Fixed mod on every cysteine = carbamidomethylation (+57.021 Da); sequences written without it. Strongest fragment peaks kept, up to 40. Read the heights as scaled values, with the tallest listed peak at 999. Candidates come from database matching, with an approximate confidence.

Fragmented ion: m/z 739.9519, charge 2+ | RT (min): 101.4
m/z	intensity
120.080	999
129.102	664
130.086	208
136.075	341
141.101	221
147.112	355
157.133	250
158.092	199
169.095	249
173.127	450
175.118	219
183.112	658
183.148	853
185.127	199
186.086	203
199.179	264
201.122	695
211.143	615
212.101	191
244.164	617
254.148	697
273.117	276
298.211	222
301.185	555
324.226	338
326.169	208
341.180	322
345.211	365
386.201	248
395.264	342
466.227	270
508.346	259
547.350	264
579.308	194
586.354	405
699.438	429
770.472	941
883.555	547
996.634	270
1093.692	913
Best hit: LSANPLLAIIQTPK [very high]
Molecular formula: C68H119N17O19
Calculated mass: 1477.8868 Da
Error: +1.6 ppm
Share of listed intensity explained: 80%
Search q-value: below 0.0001
Protein match: Uncharacterized protein (PANT1444_LOCUS1694, A0A7S0E1K9)
Residues: 93-106
Species: Phaeocystis antarctica
Order not fixed by the main ion series: L1-S2, A3-N4, I10-Q11
Identified fragments:
mz,ion
129.102,y1-H2O
130.086,y1-NH3
147.112,y1
157.133,int(LA-CO)
158.092,int(AN-CO)
173.127,a2
183.112,b2-H2O
183.148,int(PL-CO)
185.127,int(LA)
186.086,int(AN)
201.122,b2
211.143,int(PL)
212.101,int(NP)
244.164,y2
254.148,b3-H2O
273.117,int(SAN)
298.211,int(LLA)
324.226,int(PLL)
345.211,y3
386.201,b4
395.264,int(PLLA)
466.227,b5-NH3
508.346,int(PLLAI)
547.350,y10^2
579.308,b6-NH3
586.354,y5
699.438,y6
770.472,y7
883.555,y8
996.634,y9
1093.692,y10

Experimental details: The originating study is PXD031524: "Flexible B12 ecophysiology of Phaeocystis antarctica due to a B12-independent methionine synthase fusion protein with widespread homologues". This one is from Phaeocystis antarctica. Protease for the digest: trypsin. Note that the instrument was Q Exactive.